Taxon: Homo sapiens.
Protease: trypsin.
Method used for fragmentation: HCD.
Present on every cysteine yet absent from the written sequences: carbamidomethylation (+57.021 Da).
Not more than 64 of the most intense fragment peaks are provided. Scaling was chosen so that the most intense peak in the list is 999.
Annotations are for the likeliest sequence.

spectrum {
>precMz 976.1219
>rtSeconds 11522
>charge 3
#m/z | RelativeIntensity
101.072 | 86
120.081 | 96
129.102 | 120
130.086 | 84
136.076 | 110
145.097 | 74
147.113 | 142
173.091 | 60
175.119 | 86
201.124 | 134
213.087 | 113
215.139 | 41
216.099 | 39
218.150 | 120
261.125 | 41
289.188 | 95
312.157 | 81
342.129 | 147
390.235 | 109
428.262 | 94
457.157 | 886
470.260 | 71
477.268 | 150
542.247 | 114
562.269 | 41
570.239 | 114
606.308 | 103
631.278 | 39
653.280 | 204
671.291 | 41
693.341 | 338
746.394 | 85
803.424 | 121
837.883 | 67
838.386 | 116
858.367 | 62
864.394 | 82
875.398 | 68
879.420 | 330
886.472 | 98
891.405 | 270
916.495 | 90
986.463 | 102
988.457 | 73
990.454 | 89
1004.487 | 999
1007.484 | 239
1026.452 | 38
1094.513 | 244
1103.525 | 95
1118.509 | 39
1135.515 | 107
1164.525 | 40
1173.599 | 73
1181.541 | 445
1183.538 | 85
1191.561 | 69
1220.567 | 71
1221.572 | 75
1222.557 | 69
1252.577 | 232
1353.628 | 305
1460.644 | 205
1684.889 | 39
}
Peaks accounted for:
y1 +K	147.113
y2 +A	218.150
y3 +A	289.188
y3 2+	145.097
y4 +T	390.235
y5 +S	477.268
y6 +E	606.308
y7 +S	693.341
y8 +W	879.420
y9 +Q	1007.484
y10 +S	1094.513
y11 +S	1181.541
y12 +A	1252.577
y13 +T	1353.628
b2 +YP	261.125
b5 +LGM	562.269
b9	891.405
b10 +I	1004.487
b14	1460.644
y1-H2O	129.102
y1-NH3	130.086
y2-NH3	201.124
y9-NH3	990.454
y11-NH3	1164.525
TA internal	173.091
PD internal	213.087
IT internal	215.139
SQ internal	216.099
PDE internal	342.129
PDED internal	457.157
PDEDI internal	570.239
PDEDIT internal	671.291
imm. Q	101.072
imm. Y	136.076
Plausible peptides:
  YPLGMSGGQIPDEDITASSQWSESTAAK: 0.99
Chemical formula: C125H192N32O47S
Monoisotopic mass: 2925.3338 Da
Mass error: +3.4 ppm
Protein match: Discoidin domain-containing receptor 2 (DDR2, Q16832)
Position in protein: 32-59
Protein's organism: Homo sapiens
Residues whose order the peaks leave open: Y1-P2, L3-M5, S6-Q9, P11-D14